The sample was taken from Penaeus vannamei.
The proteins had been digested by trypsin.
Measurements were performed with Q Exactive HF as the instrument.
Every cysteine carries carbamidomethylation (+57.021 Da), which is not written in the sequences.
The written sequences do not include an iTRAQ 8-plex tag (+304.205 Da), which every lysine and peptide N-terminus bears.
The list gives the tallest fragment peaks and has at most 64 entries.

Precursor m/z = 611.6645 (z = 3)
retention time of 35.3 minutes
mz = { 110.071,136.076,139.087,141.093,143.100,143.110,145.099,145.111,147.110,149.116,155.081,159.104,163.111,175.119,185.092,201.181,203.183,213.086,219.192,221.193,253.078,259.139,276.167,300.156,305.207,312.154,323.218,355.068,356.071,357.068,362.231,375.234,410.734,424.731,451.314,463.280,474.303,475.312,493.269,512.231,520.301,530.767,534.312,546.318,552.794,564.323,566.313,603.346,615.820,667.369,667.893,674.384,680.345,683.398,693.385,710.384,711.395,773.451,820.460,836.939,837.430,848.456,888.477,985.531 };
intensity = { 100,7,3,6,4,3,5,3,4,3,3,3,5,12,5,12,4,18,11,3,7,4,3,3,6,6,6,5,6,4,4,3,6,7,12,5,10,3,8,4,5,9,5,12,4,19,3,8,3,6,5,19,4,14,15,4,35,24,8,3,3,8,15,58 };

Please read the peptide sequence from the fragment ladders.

The 3+ precursor ion, m/z 611.6645, has neutral mass 1831.972 Da.

Here is the y series, read from the C-terminus and starting from water plus a proton (19.018):
y1 175.119: +156.101 = R
y2 276.167: +101.048 = T
y3 375.234: +99.067 = V
y4 474.303: +99.069 = V
y5 603.346: +129.043 = E
y6 674.384: +71.038 = A
y7 773.451: +99.067 = V
y8 888.477: +115.026 = D
y9 985.531: +97.054 = P
Going from the last y ion to the whole peptide (MH+): 847.45 = an unassigned stretch

b ions read from the N-terminal end; the starting point is a proton (1.007):
b1 362.231: +361.224 = G with the terminal +304.21
b2 463.280: +101.049 = T
b3 564.323: +101.043 = T
b4 711.395: +147.072 = F
b5 848.456: +137.061 = H

Matched to GTTFHPDVAEVVTR, 1831.974 Da calc.

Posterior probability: 0.99
Assignments:
m/z 110.071: imm H
m/z 175.119: y1
m/z 185.092: internal-PD-CO
m/z 213.086: internal-PD
m/z 259.139: y2-NH3
m/z 276.167: y2
m/z 300.156: internal-VAE
m/z 312.154: internal-PDV
m/z 362.231: b1
m/z 375.234: y3
m/z 424.731: b5^2+
m/z 463.280: b2
m/z 474.303: y4
m/z 493.269: y9^2+
m/z 512.231: internal-PDVAE
m/z 530.767: b7^2+
m/z 546.318: b3-H2O
m/z 552.794: y10-H2O^2+
m/z 564.323: b3
m/z 603.346: y5
m/z 615.820: b9^2+
m/z 674.384: y6
m/z 680.345: b10^2+
m/z 683.398: a4
m/z 693.385: b4-H2O
m/z 711.395: b4
m/z 773.451: y7
m/z 820.460: a5
m/z 848.456: b5
m/z 888.477: y8
m/z 985.531: y9